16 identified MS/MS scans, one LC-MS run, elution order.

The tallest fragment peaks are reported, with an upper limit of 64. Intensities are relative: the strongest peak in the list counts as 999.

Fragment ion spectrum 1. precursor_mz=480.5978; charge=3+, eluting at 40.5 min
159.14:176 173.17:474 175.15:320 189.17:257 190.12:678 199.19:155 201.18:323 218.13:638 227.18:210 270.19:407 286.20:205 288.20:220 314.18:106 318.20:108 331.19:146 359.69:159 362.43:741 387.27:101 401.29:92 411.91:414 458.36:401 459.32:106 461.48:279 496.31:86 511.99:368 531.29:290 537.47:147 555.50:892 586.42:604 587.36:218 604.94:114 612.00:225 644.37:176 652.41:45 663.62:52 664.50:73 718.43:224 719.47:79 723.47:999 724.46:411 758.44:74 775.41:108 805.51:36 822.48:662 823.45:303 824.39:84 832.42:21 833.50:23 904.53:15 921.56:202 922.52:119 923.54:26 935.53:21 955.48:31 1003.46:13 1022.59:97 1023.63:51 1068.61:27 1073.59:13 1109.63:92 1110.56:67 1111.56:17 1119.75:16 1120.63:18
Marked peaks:
175.15 y1
190.12 a2
201.18 y3^2
218.13 b2
270.19 y2-18
288.20 y2
314.18 b3-17
331.19 b3
362.43 y6^2
401.29 y3
411.91 y7^2
458.36 y4
459.32 y4 iso1
461.48 y8^2
511.99 y9^2
555.50 y10^2
586.42 y5
587.36 y5 iso1
612.00 y11^2
663.62 y12^2
723.47 y6
724.46 y6 iso1
805.51 y7-17
822.48 y7
823.45 y7 iso1
921.56 y8
922.52 y8 iso1
1022.59 y9
1023.63 y9 iso1
1109.63 y10
1110.56 y10 iso1
Best candidate: NCISTVVHQGLIR
Probability correct: 90%
Other candidates: nothing close

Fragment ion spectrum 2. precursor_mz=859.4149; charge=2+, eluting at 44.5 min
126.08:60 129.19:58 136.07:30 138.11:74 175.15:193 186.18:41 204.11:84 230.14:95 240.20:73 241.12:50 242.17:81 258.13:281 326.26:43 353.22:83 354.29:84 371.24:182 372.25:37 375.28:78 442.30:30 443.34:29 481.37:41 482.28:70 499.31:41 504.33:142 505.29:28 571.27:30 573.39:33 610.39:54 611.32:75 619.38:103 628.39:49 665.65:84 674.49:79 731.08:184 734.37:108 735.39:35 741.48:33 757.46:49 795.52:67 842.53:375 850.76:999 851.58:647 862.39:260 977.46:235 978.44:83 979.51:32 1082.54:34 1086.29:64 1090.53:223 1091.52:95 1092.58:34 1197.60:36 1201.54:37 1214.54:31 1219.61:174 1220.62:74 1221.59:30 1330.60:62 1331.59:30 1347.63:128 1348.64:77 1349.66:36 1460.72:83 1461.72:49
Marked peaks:
136.07 imm Y
175.15 y1
230.14 a2
240.20 b2-18
258.13 b2
353.22 b3-18
354.29 b3-17
371.24 b3
372.25 b3 iso1
481.37 b4-18
482.28 b4-17
499.31 b4
610.39 b5-17
674.49 y11^2
731.08 y12^2
795.52 y13^2
850.76 precursor-18^2
1091.52 y9
1092.58 y9 iso1
1201.54 y10-18
1219.61 y10
1220.62 y10 iso1
1330.60 y11-17
1331.59 y11-17 iso1
1347.63 y11
1348.64 y11 iso1
1460.72 y12
1461.72 y12 iso1
Best candidate: KELQKSDYMEYAGR
Probability correct: 90%
Other candidates: nothing close
PTMs: none | Molecular formula: C74H116N20O25S | Calculated monoisotopic mass: 1716.8141 Da | Mass error: +0.7 ppm | Backbone bonds with an ion: 6 of 13 | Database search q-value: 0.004

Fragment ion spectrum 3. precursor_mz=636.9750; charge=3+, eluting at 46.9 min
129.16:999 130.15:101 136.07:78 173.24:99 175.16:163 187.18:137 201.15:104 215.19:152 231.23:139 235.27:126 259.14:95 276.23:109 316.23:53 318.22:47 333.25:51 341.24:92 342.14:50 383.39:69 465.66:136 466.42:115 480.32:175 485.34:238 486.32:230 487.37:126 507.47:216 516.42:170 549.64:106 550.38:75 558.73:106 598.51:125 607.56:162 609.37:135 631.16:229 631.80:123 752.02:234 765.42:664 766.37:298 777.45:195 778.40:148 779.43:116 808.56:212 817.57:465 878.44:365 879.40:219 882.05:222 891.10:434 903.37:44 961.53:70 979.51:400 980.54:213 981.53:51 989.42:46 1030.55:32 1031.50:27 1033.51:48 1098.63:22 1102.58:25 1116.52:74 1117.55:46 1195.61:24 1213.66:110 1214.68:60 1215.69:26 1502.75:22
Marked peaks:
175.16 y1
259.14 b2-17 or y2-17
276.23 y2 or b2
316.23 y3-17
333.25 y3
383.39 y7^2
465.66 b8^2
480.32 y4
507.47 b9-18^2
516.42 b9^2
558.73 y10^2
598.51 y11-18^2
607.56 y11^2
609.37 y5
631.16 precursor-18^3
752.02 y14^2
765.42 y7
766.37 y7 iso1
808.56 b15-18^2 or y15-18^2
817.57 y15^2 or b15^2
878.44 y8
879.40 y8 iso1
882.05 y16-18^2
891.10 y16^2
961.53 y9-18
979.51 y9
980.54 y9 iso1
1031.50 b9
1098.63 y10-18
1116.52 y10
1117.55 y10 iso1
1195.61 y11-18
1213.66 y11
1214.68 y11 iso1
1502.75 y14
Best candidate: KFMADCPHTIGVEFGTR
Probability correct: 90%
Other candidates: nothing close

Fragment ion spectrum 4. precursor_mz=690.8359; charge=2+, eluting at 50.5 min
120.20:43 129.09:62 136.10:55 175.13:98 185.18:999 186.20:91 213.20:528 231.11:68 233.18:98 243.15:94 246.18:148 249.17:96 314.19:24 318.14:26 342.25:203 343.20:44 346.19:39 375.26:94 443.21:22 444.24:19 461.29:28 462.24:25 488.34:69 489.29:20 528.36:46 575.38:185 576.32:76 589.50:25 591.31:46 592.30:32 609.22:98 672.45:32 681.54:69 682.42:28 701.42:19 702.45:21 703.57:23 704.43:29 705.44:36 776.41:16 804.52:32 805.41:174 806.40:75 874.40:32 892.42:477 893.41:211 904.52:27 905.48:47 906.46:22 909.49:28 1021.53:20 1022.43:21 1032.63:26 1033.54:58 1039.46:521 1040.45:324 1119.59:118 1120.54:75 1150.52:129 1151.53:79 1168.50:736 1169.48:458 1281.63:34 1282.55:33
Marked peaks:
175.13 y1
375.26 y3
488.34 y4
489.29 y4 iso1
575.38 b5
576.32 b5 iso1
591.31 y5
893.41 b8
1033.54 y9
Best candidate: SMENLQSCISLR
Probability correct: 90%
Other candidates: nothing close

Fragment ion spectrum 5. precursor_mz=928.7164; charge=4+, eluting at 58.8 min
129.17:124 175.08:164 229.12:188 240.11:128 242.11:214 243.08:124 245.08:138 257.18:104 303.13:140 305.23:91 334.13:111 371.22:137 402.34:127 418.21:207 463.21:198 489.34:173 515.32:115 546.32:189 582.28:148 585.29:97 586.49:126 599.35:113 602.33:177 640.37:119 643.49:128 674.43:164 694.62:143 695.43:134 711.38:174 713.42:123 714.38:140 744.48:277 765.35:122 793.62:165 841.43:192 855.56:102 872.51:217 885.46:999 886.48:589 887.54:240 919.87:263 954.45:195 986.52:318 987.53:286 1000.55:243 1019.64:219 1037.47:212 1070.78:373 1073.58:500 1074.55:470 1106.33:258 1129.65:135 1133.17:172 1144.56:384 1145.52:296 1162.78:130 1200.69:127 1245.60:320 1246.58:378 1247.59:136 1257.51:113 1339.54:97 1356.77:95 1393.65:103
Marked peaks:
175.08 y1
242.11 b2
371.22 b3
402.34 y3
515.32 y4
640.37 b6-18
643.49 y5
714.38 y19^3
744.48 y6
855.56 y7-17
872.51 y7
954.45 b9-18
1000.55 y8
1070.78 y19^2
1073.58 a10
1144.56 a11
1162.78 y21^2
1200.69 b23^2
1257.51 b24^2
1356.77 b26^2
Best candidate: LQELSSKADEASELACPTPKEDGLAQQQTQLNLR
Probability correct: 90%
Other candidates: nothing close

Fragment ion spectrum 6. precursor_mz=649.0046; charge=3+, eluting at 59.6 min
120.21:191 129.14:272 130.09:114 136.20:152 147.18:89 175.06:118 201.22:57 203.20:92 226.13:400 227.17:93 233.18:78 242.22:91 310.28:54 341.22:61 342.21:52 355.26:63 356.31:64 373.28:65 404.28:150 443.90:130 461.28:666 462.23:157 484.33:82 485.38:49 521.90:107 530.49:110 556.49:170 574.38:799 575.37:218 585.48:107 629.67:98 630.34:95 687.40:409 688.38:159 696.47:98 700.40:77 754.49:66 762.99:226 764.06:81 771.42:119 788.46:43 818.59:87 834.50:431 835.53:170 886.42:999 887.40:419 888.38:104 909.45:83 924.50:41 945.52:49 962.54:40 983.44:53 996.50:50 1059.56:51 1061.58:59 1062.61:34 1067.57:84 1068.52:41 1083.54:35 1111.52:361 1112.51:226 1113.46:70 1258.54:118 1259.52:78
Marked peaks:
120.21 imm F
129.14 a1
175.06 y1
226.13 a2
355.26 b3
404.28 y4
443.90 b8^2
461.28 y5
462.23 y5 iso1
484.33 b4
530.49 y10^2
556.49 b10^2
574.38 y6
575.37 y6 iso1
629.67 b11^2
687.40 y7
688.38 y7 iso1
700.40 b6
771.42 b7 or b14^2
834.50 y8
886.42 b8
887.40 b8 iso1
945.52 y9-17
962.54 y9
983.44 b9
1059.56 y10
1111.52 b10
1112.51 b10 iso1
1258.54 b11
1259.52 b11 iso1
Best candidate: RPTEICADPQFIIGGATR
Probability correct: 90%
Other candidates: nothing close

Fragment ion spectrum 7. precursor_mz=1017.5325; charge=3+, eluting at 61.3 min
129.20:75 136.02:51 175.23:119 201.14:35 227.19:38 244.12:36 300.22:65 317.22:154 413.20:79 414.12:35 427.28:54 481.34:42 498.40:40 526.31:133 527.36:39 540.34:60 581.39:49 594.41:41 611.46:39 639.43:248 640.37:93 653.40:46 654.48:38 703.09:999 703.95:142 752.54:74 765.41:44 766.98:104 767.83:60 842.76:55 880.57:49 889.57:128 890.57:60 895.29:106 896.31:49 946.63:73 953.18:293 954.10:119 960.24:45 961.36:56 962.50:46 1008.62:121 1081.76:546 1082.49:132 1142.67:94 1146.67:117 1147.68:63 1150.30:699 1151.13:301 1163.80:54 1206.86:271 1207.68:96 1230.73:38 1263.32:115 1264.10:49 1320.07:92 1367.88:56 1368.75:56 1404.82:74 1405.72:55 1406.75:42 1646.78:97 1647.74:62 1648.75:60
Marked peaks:
175.23 y1
317.22 y3
413.20 b4
498.40 a5
526.31 b5
527.36 b5 iso1
611.46 a6
639.43 b6
640.37 b6 iso1
703.09 y13^2
752.54 b7
765.41 y7
889.57 b8
890.57 b8 iso1
946.63 b9
953.18 y18^2
1008.62 y19-18^2
1081.76 y21^2
1146.67 b11
1147.68 b11 iso1
1150.30 y22^2
1206.86 y23^2
1263.32 y24^2
1320.07 y25^2
1404.82 y13
1405.72 y13 iso1
1646.78 b16
1647.74 b16 iso1
Best candidate: VAELLLLHGAEPNCADPATLTRPVHDAAR
Probability correct: 90%
Other candidates: nothing close

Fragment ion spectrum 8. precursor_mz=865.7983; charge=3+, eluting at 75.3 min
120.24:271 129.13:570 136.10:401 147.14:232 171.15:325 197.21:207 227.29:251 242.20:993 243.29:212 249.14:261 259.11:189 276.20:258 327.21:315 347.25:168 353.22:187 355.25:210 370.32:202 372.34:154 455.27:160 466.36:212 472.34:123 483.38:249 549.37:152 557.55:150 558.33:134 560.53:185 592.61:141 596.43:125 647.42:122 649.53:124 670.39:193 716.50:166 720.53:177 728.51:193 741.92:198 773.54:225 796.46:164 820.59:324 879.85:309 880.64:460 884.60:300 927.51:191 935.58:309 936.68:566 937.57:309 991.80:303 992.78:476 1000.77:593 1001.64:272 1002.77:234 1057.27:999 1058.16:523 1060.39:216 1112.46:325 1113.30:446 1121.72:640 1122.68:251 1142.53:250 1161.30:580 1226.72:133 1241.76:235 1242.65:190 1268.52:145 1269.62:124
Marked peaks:
129.13 y1-18
147.14 y1
171.15 b2
242.20 b3 or y2-18
259.11 y4^2
355.25 b4
455.27 a5
466.36 b5-17
483.38 b5
596.43 b6
647.42 y11^2
879.85 y15^2
927.51 y16-18^2
936.68 y16^2
1000.77 y17^2
1057.27 y18^2
1241.76 y22^2
Best candidate: IGALQLQLSQLHEQCSSLEKELK
Probability correct: 90%
Other candidates: nothing close

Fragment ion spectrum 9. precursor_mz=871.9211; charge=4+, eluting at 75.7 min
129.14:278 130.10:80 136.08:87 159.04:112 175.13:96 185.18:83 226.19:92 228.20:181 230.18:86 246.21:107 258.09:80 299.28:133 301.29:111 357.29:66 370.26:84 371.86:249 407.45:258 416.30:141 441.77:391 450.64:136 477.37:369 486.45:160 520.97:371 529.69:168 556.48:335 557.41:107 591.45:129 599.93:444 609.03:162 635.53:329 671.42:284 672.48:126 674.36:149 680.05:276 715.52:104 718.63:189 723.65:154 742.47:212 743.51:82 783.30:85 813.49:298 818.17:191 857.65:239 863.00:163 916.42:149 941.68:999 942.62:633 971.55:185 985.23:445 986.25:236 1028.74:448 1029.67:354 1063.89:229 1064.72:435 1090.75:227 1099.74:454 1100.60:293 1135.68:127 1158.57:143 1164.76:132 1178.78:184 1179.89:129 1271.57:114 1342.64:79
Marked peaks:
129.14 a1
175.13 y1
226.19 b2-18
371.86 b8^2
407.45 b9^2
416.30 b4
486.45 b11^2
609.03 b14^2
671.42 b7
672.48 b7 iso1
674.36 y6
680.05 b16^2
715.52 b17^2
742.47 b8
743.51 b8 iso1
813.49 b9
857.65 y17^2
916.42 y8
941.68 y19^2
971.55 b11
985.23 y20^2
1028.74 y21^2
1090.75 y23-18^2
1099.74 y23^2
1158.57 y10
1178.78 y25^2
1271.57 y11
1342.64 y12
Best candidate: RSTAPSAAASASASAAASSPAGGGAEALELLEHCGVCR
Probability correct: 90%
Other candidates: nothing close

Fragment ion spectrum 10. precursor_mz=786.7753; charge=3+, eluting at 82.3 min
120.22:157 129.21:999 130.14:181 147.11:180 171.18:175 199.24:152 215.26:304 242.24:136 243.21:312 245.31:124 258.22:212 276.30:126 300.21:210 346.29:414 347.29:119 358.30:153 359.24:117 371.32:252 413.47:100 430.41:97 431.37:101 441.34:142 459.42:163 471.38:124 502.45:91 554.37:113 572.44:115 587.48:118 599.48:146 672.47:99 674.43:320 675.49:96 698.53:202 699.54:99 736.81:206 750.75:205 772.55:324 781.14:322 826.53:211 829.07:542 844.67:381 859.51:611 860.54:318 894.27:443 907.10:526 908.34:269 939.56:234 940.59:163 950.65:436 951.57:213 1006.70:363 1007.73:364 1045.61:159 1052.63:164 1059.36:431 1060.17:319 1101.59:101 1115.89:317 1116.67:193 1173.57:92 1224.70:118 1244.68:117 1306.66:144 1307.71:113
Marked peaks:
120.22 imm F
129.21 y1-18
147.11 y1
242.24 b2
258.22 y2-17
300.21 b5^2
346.29 y3
371.32 b3
430.41 y8^2 or y12-18^3
554.37 y15^3
587.48 y16^3
599.48 b5
698.53 b6
699.54 b6 iso1
750.75 b13^2
781.14 precursor-18^3
826.53 b7
859.51 y8
860.54 y8 iso1
939.56 b8
940.59 b8 iso1
1006.70 y9
1052.63 b9
1059.36 y19^2
1115.89 y20^2
1224.70 b11
1306.66 y12
1307.71 y12 iso1
Best candidate: KLEEVVQILGDKFPCTLVAQK
Probability correct: 90%
Other candidates: nothing close

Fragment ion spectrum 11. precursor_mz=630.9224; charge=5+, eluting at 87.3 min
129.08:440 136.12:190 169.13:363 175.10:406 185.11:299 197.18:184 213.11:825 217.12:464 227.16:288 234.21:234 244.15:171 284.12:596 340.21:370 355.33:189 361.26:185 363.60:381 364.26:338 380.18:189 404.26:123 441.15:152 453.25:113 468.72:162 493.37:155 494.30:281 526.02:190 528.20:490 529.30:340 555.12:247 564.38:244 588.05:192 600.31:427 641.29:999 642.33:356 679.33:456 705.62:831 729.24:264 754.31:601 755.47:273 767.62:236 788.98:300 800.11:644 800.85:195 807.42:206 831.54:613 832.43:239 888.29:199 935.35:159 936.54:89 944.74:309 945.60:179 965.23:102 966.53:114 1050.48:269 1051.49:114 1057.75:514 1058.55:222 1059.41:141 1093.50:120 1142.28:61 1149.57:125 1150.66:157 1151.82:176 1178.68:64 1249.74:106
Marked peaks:
175.10 y1
244.15 b2-18
340.21 y6^2
404.26 y7^2
468.72 y8^2
493.37 y4
526.02 y9^2
528.20 b4
564.38 y5
641.29 b5
642.33 b5 iso1
679.33 y6
705.62 y18^3 or y12^2
729.24 y19^3
754.31 b6
755.47 b6 iso1
767.62 y20^3
800.11 y21^3
807.42 y7
831.54 y14^2
888.29 y15^2
944.74 y16^2
966.53 b8
1050.48 y9
1051.49 y9 iso1
1057.75 y18^2
1093.50 y19^2
1142.28 y20-17^2
1149.57 y10
1150.66 y20^2
Best candidate: NFEHLIPDAPELIHDFLVNEKDASCKR
Probability correct: 90%
Other candidates: nothing close

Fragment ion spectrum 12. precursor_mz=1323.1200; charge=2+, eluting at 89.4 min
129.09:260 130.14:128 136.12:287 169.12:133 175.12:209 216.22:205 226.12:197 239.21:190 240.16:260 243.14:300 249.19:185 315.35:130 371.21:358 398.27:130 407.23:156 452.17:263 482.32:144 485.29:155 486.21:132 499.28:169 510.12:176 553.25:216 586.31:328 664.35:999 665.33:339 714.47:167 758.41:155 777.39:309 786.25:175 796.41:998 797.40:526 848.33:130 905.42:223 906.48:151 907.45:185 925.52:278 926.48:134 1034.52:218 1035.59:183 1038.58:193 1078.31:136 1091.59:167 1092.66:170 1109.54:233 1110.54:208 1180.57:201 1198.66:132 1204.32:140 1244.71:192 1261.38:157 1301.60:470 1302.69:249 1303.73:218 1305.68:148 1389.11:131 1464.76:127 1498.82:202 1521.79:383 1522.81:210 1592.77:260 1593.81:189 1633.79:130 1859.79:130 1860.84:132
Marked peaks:
175.12 y1
249.19 a2
452.17 y3
664.35 y5
665.33 y5 iso1
758.41 a6
777.39 y6
786.25 b6
905.42 y7
906.48 y7 iso1
1034.52 y8
1035.59 y8 iso1
1244.71 y10
1301.60 y11
1302.69 y11 iso1
1464.76 y12
1521.79 y13
1522.81 y13 iso1
1592.77 y14
1593.81 y14 iso1
1859.79 y17
1860.84 y17 iso1
Best candidate: YIYDQCPAVAGYGPIEQLPDYNR
Probability correct: 90%
Other candidates: nothing close

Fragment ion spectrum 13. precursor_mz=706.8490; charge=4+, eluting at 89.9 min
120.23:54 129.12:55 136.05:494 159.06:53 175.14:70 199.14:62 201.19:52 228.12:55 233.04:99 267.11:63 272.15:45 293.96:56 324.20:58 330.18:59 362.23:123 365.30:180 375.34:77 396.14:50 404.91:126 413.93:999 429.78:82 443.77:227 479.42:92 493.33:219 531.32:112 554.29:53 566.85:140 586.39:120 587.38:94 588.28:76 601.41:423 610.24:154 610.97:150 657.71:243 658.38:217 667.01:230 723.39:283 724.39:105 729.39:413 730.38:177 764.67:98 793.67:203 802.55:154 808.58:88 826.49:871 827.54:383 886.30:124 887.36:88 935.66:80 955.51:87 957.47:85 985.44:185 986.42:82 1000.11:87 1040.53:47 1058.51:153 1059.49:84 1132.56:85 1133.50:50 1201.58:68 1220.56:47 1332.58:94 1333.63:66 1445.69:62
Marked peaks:
120.23 imm F
136.05 imm Y
175.14 y1
228.12 b2
362.23 b7^2
365.30 y7^2 or b3
375.34 y3
413.93 y8^2
443.77 b8^2
493.33 b9^2
531.32 y5
566.85 b10^2
601.41 b11-18^2
610.24 b11^2
667.01 b12^2 or b18^3
723.39 b7 or b13^2
729.39 y7
730.38 y7 iso1
802.55 b15^2
826.49 y8
827.54 y8 iso1
886.30 b8
887.36 b8 iso1
935.66 b17^2
955.51 y9
957.47 a9
985.44 b9
986.42 b9 iso1
1000.11 b18^2
1040.53 y10-18
1058.51 y10
1059.49 y10 iso1
1132.56 b10
1133.50 b10 iso1
1201.58 b11-18
1332.58 b12
1333.63 b12 iso1
1445.69 b13
Best candidate: ARHGGEDYVFSLLTGYCEPPTGVSLR
Probability correct: 90%
Other candidates: nothing close

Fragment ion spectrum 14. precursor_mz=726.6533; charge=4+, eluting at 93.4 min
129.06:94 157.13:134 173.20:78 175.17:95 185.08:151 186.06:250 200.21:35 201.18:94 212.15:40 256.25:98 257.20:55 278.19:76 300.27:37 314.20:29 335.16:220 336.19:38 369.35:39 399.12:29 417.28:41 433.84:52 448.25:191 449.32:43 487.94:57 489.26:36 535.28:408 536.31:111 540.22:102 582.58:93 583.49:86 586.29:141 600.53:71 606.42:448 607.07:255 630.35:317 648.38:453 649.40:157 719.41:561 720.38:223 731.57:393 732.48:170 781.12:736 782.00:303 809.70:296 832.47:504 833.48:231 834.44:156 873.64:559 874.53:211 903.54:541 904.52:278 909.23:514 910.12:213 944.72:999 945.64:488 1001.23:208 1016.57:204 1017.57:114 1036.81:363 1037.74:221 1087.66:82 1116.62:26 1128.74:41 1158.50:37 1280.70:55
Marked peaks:
129.06 b2^2
157.13 y1-18
175.17 y1
256.25 b2
278.19 y2
335.16 y3
433.84 b8^2
448.25 y4
449.32 y4 iso1
535.28 y5
536.31 y5 iso1
540.22 b17^3
606.42 b19^3
630.35 b20^3 or y6-18
648.38 y6
649.40 y6 iso1
719.41 y7
720.38 y7 iso1
731.57 b15^2
781.12 b16^2
809.70 b17^2
832.47 y8
833.48 y8 iso1
873.64 b18^2
903.54 y9
904.52 y9 iso1
909.23 b19^2
944.72 b20^2
1001.23 b21^2
1016.57 y10
1017.57 y10 iso1
1036.81 b22^2
1087.66 y11
1116.62 b10
1128.74 b24^2
Best candidate: VRPGETLLIHSGSGGVGQAAIAIALSLGCR
Probability correct: 90%
Other candidates: nothing close

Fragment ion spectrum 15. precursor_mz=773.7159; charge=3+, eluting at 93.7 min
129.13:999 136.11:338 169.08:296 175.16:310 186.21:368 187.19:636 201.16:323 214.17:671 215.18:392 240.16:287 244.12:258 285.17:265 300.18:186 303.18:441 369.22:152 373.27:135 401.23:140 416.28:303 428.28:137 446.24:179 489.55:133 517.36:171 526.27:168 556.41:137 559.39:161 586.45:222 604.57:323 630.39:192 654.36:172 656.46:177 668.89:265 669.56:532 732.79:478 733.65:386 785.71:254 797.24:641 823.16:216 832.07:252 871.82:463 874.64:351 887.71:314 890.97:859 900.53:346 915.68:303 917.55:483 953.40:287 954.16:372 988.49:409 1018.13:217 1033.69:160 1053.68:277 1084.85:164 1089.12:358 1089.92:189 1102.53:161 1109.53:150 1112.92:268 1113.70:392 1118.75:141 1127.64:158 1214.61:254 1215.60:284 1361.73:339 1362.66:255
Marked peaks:
129.13 y1-18
186.21 a2
214.17 b2
285.17 b3
428.28 y4-18
446.24 y4
559.39 y5
797.24 y7
823.16 y15-18^2
832.07 y15^2
900.53 y8
953.40 y18^2
1018.13 y19^2
1053.68 y20^2
1109.53 y10-18
1127.64 y10
1214.61 y11
1361.73 y12
1362.66 y12 iso1
Best candidate: VNAEGSVDSVFSQVCTHLDALK
Probability correct: 90%
Other candidates: nothing close

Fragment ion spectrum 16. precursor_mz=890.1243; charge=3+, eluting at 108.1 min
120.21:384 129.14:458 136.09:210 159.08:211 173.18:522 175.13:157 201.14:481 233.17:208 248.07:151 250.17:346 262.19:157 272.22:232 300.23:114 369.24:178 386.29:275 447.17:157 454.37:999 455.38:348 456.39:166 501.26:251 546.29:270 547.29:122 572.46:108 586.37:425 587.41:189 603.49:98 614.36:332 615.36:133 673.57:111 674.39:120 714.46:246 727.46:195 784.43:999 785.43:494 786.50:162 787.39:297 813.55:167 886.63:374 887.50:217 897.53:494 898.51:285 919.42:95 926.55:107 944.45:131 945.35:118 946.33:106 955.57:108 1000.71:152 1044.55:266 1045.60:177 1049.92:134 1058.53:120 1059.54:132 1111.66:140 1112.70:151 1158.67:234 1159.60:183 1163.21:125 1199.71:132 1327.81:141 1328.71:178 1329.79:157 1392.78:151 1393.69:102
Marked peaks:
120.21 imm F
173.18 a2
175.13 y1
201.14 b2
272.22 y2
300.23 b3
369.24 y3-17
386.29 y3 or a4
501.26 y4
603.49 b11^2
614.36 y5
615.36 y5 iso1
673.57 b13-18^2
727.46 y6
784.43 y7
785.43 y7 iso1
886.63 b16^2
897.53 y8
898.51 y8 iso1
919.42 y16^2
926.55 b9-18
944.45 b9
1044.55 y9
1045.60 y9 iso1
1058.53 b10
1158.67 y10
1159.60 y10 iso1
1392.78 y12
1393.69 y12 iso1
Best candidate: TVVNGKECINFASFNFLGLLDNPR
Probability correct: 90%
Other candidates: nothing close

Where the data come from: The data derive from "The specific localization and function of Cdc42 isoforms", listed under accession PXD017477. Organism of origin: Homo sapiens. GFP-Trap pull-down from transfected HEK cell lysates, on-bead trypsin/LysC digestion, C18 StageTip desalting; nanoLC C18 50 cm, 100 min gradient, Orbitrap Fusion with HCD and ion-trap MS/MS; Sequest HT/Proteome Discoverer search results (.msf). The protease here was trypsin. Instrument = Orbitrap Fusion; fragmentation = HCD. Fragment tolerance: 0.5 m/z.